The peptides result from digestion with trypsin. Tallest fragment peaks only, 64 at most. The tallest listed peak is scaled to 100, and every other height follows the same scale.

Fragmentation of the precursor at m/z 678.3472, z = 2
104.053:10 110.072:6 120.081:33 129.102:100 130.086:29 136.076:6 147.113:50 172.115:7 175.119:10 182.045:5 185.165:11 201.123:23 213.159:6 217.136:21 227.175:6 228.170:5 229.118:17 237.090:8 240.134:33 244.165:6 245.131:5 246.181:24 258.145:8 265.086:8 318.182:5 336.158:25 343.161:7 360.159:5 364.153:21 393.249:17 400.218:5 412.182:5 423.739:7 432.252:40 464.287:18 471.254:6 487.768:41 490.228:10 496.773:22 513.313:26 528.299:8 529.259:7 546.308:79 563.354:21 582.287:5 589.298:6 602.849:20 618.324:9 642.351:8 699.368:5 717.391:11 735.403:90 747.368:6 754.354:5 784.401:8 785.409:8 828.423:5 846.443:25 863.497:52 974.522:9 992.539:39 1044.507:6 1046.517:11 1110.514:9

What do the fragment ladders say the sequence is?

The precursor has m/z 678.3472 and charge 2+, which gives a neutral mass of 1354.680 Da.

Reading from the C-terminal end, the y series starts at water plus a proton (19.018):
y1 147.113: +128.095 = K
y2 246.181: +99.068 = V
y3 393.249: +147.068 = F
y4 464.287: +71.038 = A
y5 563.354: +99.067 = V
y7 735.403: +172.049 = possibly D + G (order not shown)
y8 863.497: +128.094 = K
y9 992.539: +129.042 = E
From the last y ion up to MH+: 363.15 = an unresolved gap

b series, N-terminal residue first, counted from a proton (1.007):
b? 265.086: +264.079 = an unresolved gap
b? 364.153: +99.067 = V
b? 1110.514: +746.361 = an unresolved gap
From the last b ion to the whole peptide (MH+, less water): 227.16 = possibly K + V (order not shown)

So far the sequence reads <264.079>VEK<172.049>VAFVK, with masses in place of the unread parts.

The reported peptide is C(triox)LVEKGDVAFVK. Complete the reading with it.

Gap 264.079 -> C(triox)L (264.078)
Gap 172.049 -> GD (172.048)
Total: 1354.680 Da calculated, 1354.680 Da from the precursor.

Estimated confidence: 90%
Annotated peaks: 129.102: y1-H2O | 735.403: y7 | 546.308: y10++ | 863.497: y8 | 147.113: y1 | 487.768: y9-H2O++ | 432.252: y8++ | 992.539: y9 | 120.081: immonium F | 240.134: internal-EK-H2O | 130.086: y1-NH3 | 336.158: a3 | 246.181: y2 | 201.123: internal-VE-CO | 496.773: y9++ | 364.153: b3 | 563.354: y5 | 602.849: y11++ | 464.287: y4 | 229.118: internal-VE | 393.249: y3 | 185.165: internal-LV-CO | 717.391: y7-H2O | 974.522: y9-H2O | 1110.514: b10 | 237.090: a2 | 265.086: b2 | 258.145: internal-EK | 343.161: internal-GDVA | 423.739: y8-NH3++ | 213.159: internal-LV | 228.170: y2-H2O | 318.182: internal-VAF | 400.218: internal-KGDV